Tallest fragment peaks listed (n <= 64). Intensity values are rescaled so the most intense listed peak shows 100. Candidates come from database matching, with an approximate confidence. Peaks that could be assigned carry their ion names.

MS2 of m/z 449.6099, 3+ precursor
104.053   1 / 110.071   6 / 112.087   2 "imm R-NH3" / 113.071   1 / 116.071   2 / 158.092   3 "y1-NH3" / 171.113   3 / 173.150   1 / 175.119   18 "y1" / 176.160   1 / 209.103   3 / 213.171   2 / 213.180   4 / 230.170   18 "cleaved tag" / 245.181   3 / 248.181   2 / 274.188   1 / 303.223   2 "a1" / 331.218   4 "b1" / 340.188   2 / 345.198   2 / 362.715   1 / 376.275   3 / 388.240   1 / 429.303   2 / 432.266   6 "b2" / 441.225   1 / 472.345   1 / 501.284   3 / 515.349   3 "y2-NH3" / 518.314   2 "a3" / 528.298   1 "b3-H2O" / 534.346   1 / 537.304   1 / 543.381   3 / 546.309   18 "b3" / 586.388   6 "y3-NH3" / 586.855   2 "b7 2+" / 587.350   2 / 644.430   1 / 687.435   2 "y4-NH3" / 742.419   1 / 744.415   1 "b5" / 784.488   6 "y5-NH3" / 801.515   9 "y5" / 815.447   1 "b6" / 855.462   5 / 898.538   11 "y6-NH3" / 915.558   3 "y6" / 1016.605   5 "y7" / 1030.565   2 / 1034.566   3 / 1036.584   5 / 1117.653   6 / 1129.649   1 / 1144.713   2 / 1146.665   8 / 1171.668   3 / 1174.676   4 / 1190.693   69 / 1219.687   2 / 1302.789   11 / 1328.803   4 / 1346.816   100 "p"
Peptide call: (+229.16)-TTNPTAK(+229.16)R, firm
Chemical formula: C52[13C]8H105N15[15N]2O17; Calculated mass: 1345.8083 Da; Mass error: -0.4 ppm; Intensity explained: 55%; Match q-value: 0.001; From protein: Talin-1 (TLN1, Q9Y490); Precursor neutral mass: 1345.808 Da

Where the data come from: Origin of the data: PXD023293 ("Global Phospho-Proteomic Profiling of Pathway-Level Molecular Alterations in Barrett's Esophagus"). The sample was sourced from Homo sapiens. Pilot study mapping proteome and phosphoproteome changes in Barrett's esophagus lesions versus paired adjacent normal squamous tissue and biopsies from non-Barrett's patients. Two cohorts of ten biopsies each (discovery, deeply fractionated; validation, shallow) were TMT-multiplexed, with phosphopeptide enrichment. Sample conditions: material: esophageal biopsy; multiplexed: Barrett's esophagus, paired adjacent normal and non-Barrett's control biopsies. enzyme=trypsin. Instrument | Q Exactive HF-X. Charge deconvolution was applied to those fragments whose charge was readable.